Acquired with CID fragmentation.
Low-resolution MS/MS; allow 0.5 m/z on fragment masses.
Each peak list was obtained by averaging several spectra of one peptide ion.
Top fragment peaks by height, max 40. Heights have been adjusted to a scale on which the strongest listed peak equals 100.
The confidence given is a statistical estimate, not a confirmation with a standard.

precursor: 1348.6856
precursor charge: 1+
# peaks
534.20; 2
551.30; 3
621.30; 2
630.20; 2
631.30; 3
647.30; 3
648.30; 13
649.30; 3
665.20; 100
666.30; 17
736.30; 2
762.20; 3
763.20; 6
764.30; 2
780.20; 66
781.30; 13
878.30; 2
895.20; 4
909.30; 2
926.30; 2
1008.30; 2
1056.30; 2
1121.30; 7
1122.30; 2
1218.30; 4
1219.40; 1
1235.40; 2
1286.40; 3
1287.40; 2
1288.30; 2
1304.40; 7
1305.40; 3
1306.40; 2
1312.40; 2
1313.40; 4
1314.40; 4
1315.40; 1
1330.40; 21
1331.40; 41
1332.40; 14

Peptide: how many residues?
Residue count: 11.

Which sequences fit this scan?
1) INLLDDNQFTR - 99%

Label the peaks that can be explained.
665.20 [y5], 1008.30 [y8], 648.30 [y5-NH3], 780.20 [y6 or b7-H2O], 1330.40 [parent-H2O], 1331.40 [parent-NH3], 649.30 [y5-NH3 iso1]

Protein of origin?
Outer membrane porin C (ompC, P06996), residues 339 to 349.